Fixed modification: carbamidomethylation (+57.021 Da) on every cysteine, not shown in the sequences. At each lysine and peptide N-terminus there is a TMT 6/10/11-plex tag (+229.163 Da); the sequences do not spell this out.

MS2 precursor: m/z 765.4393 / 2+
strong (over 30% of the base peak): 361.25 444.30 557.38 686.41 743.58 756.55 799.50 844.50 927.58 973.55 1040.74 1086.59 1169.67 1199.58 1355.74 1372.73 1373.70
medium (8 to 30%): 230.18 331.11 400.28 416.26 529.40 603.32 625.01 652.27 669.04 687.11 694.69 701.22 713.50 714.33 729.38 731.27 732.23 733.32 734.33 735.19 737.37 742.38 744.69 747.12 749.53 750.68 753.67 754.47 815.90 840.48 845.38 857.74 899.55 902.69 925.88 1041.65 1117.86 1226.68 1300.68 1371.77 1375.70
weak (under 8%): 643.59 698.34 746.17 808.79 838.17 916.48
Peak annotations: 361.25 -> y3 +GER | 603.32 -> y5 +LE | 731.27 -> y6 +Q | 844.50 -> y7 +L | 973.55 -> y8 +E | 1086.59 -> y9 +L | 1199.58 -> y10 +L | 331.11 -> b1 +T | 444.30 -> b2 +L | 557.38 -> b3 +L | 686.41 -> b4 +E | 799.50 -> b5 +L | 927.58 -> b6 +Q | 1040.74 -> b7 +L | 1169.67 -> b8 +E | 1226.68 -> b9 +G | 1355.74 -> b10 +E | 714.33 -> y6-NH3 | 416.26 -> a2 | 529.40 -> a3 | 899.55 -> a6 | 756.55 -> parent-H2O++ | 845.38 -> y7 iso1 | 1041.65 -> b7 iso1
Sequences that fit:
1. TLLELQLEGER - 99%
Elemental formula: C64[13C]4H117N16[15N]O22; Calculated monoisotopic mass: 1528.8664 Da; Backbone bonds with an ion: 10 of 10; Species: Homo sapiens; Stretches of unproven order: none

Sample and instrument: The sample is from Homo sapiens. Recorded for this sample: fraction: 5. Protease: trypsin. Instrument = Orbitrap Fusion Lumos; fragmentation = CID. Fragment tolerance: 0.5 m/z.